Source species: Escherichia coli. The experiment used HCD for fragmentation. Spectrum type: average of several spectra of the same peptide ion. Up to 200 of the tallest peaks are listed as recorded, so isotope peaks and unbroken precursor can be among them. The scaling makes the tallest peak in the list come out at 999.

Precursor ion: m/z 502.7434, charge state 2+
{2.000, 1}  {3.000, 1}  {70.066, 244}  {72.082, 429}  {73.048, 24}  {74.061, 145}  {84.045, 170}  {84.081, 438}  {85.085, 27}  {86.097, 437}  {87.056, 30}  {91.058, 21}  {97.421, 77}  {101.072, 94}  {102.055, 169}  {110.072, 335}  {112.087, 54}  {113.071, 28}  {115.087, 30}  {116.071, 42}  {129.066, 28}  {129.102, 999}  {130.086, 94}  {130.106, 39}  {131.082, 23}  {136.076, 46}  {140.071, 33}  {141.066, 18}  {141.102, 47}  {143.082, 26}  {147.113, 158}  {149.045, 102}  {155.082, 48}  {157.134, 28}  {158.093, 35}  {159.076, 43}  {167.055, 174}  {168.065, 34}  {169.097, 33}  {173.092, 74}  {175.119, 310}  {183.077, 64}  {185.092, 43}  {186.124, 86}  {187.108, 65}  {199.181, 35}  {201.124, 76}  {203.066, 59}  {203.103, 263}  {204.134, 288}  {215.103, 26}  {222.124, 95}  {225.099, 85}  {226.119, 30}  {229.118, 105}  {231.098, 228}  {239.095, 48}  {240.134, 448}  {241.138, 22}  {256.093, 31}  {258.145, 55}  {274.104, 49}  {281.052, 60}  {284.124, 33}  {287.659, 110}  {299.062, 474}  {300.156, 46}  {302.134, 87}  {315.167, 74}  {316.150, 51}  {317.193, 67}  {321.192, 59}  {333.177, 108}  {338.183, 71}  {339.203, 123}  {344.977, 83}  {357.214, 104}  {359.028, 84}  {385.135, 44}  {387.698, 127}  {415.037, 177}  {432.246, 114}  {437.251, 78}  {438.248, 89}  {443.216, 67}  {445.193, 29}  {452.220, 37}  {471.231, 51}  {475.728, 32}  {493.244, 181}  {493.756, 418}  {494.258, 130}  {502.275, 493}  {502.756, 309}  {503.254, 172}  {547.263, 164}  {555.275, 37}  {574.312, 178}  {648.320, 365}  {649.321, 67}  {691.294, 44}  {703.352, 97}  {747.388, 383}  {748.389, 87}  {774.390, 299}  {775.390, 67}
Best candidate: TEAEHVYR
Confidence in the match: 99%
Calculated monoisotopic mass: 1003.4723 Da
Explained intensity: 26%
Residues whose order the peaks leave open: none
Peak annotations: 175.119: y1, 338.183: y2, 437.251: y3, 574.312: y4, 287.659: y4 2+, 703.352: y5, 774.390: y6, 387.698: y6 2+, 452.220: y7 2+, 231.098: b2, 302.134: b3, 158.093: y1-NH3, 443.216: y7-H2O 2+, 284.124: b3-H2O, 74.061: a1, 203.103: a2, 72.082: V immonium, 84.045: E-H2O immonium, 102.055: E immonium, 110.072: H immonium, 112.087: R-NH3 immonium, 136.076: Y immonium, 775.390: y6 isotope